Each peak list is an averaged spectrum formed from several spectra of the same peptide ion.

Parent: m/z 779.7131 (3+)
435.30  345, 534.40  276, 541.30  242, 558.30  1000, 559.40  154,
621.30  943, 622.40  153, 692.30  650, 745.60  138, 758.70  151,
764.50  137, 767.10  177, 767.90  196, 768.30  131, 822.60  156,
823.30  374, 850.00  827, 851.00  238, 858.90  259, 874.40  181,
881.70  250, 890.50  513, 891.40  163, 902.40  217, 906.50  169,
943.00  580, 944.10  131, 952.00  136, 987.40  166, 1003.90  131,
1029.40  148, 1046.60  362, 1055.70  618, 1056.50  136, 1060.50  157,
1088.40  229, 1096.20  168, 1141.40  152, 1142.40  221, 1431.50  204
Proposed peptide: NLCNIPCSALLSSDITASVNCAK (prob. 99%)
Modified residues: none
Elemental formula: C96H165N27O34S3
Theoretical neutral mass: 2336.1174 Da
Intensity explained: 76%
Backbone bonds with an ion: 12 of 22
Protein's organism: Gallus gallus
Order not fixed by the main ion series: N1-L2, N4-I5, P6-L10, S12-D14, I15-T16, N20-C21
Ions assigned:
435.30  345 "y4", 534.40  276 "y5", 541.30  242 "b5-NH3", 558.30  1000 "b5", 559.40  154 "b5 isotope",
621.30  943 "y6", 622.40  153 "y6 isotope", 692.30  650 "y7", 745.60  138 "none", 758.70  151 "none",
764.50  137 "none", 767.10  177 "none", 767.90  196 "none", 768.30  131 "none", 822.60  156 "none",
823.30  374 "b16++", 850.00  827 "b17-H2O++", 851.00  238 "none", 858.90  259 "b17++", 874.40  181 "none",
881.70  250 "none", 890.50  513 "y18++", 891.40  163 "none", 902.40  217 "b18++", 906.50  169 "y9",
943.00  580 "b19-H2O++", 944.10  131 "none", 952.00  136 "b19++", 987.40  166 "none", 1003.90  131 "y20++",
1029.40  148 "b10", 1046.60  362 "y21-H2O++", 1055.70  618 "y21++", 1056.50  136 "none", 1060.50  157 "b21++",
1088.40  229 "none", 1096.20  168 "b22++", 1141.40  152 "none", 1142.40  221 "b11", 1431.50  204 "b14"

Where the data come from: Sample from Gallus gallus. How were the ions fragmented? By CID. Fragment masses are of low resolution, good to about 0.5 m/z.